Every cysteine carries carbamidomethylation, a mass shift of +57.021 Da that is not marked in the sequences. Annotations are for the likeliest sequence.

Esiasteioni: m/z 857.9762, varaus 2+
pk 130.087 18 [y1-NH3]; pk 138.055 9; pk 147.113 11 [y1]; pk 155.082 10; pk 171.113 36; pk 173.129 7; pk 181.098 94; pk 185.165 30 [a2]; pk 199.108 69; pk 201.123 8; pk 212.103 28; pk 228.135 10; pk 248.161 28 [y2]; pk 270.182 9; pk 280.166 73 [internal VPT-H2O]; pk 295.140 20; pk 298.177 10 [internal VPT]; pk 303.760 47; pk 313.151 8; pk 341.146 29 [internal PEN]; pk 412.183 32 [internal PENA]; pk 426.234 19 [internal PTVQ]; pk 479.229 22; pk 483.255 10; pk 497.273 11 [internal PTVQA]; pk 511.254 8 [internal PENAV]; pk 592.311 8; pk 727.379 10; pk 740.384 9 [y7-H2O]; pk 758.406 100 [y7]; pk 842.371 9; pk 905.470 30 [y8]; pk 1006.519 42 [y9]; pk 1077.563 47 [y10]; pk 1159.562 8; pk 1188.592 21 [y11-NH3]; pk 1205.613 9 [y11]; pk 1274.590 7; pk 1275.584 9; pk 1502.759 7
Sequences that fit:
1) LVPTVQATFPENAVTK (99%)
PTMs: none; Calculated mass: 1713.9301 Da; Precursor mass error: +4.5 ppm; Explained intensity: 54%; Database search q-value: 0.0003; Species: Equus caballus; Neutral mass: 1713.938 Da

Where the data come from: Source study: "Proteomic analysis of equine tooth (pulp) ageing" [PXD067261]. Species sampled: Equus caballus. The sample: material: dental pulp of cheek tooth; extract: guanidine hydrochloride extract. Digestion of the proteins employed trypsin. The spectra were recorded on Q Exactive HF.